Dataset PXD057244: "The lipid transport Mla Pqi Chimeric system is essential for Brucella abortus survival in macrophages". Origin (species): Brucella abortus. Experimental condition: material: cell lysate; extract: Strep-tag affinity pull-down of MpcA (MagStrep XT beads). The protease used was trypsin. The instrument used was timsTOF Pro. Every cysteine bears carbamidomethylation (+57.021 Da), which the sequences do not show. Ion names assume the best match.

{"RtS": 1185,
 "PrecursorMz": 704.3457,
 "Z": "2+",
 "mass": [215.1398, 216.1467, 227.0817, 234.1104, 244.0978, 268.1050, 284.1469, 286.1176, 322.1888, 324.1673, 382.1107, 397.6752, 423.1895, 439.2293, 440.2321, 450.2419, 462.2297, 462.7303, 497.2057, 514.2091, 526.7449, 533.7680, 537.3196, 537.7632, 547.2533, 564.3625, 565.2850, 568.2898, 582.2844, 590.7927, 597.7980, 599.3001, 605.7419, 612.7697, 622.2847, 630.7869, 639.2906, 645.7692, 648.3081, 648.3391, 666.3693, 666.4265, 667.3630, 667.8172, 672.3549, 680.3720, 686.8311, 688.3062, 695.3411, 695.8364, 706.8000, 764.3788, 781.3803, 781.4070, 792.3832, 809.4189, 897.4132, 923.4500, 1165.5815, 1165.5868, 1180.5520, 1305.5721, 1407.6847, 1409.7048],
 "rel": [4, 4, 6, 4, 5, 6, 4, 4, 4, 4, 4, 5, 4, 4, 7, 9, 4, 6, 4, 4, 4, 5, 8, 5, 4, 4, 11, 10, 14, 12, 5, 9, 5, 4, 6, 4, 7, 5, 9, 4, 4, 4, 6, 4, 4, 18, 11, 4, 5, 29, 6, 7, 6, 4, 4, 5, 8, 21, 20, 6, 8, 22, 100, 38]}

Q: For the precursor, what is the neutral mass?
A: 1406.677 Da, found by subtracting 1.00728 from the m/z and multiplying the difference by 2.

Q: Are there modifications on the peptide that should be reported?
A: Nope.

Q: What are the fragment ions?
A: 322.1888 y2 | 324.1673 b3-H2O | 533.7680 y9++ | 537.3196 y4 | 582.2844 y10-NH3++ | 590.7927 y10++ | 639.2906 y11-NH3++ | 648.3391 y5-H2O | 666.3693 y5 | 695.3411 p-H2O++ | 695.8364 p-NH3++ | 764.3788 y6-NH3 | 781.3803 y6 | 1180.5520 y10

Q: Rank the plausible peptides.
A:
#1 LNNGLDDESKFR - almost certain

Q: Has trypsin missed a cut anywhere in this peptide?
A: The chain stayed uncut after K10, which makes 1.